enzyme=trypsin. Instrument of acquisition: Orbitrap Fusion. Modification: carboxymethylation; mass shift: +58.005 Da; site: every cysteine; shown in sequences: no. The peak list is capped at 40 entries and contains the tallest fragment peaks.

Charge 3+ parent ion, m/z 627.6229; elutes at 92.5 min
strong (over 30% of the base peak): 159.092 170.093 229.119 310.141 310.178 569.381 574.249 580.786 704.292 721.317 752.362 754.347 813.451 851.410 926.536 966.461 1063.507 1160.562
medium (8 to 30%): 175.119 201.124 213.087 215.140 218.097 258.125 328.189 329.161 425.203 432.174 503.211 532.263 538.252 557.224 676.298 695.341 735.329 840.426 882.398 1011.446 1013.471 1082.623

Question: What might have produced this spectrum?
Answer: NMWAAFPPDVGGNVDYK
Probability correct: 0.99
Could also be: none

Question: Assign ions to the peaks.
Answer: 159.092 [immonium W] | 213.087 [int(PD)] | 218.097 [a2] | 258.125 [int(WA)] | 310.141 [int(PPD)] | 310.178 [y2] | 329.161 [int(WAA)] | 425.203 [y3] | 432.174 [b3] | 503.211 [b4] | 532.263 [y10^2] | 557.224 [b5-17] | 574.249 [b5] | 580.786 [y11^2] | 695.341 [y6] | 704.292 [b6-17] | 721.317 [b6] | 735.329 [y7-17] | 752.362 [y7] | 966.461 [y9] | 1063.507 [y10] | 1160.562 [y11]

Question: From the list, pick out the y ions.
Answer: y2, y3, y6, y7, y9, y10 and y11.

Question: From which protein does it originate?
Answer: Myosin light chain phosphorylatable fast skeletal muscle protein (Mylpf, Q19AA7), residues 138 to 154 (other genes whose proteins hold it: 2).

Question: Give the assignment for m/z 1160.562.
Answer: The peak at m/z 1160.562 is y11: the last 11 residues (PPDVGGNVDYK), charge 1+.

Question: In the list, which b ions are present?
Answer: b3, b4, b5 and b6.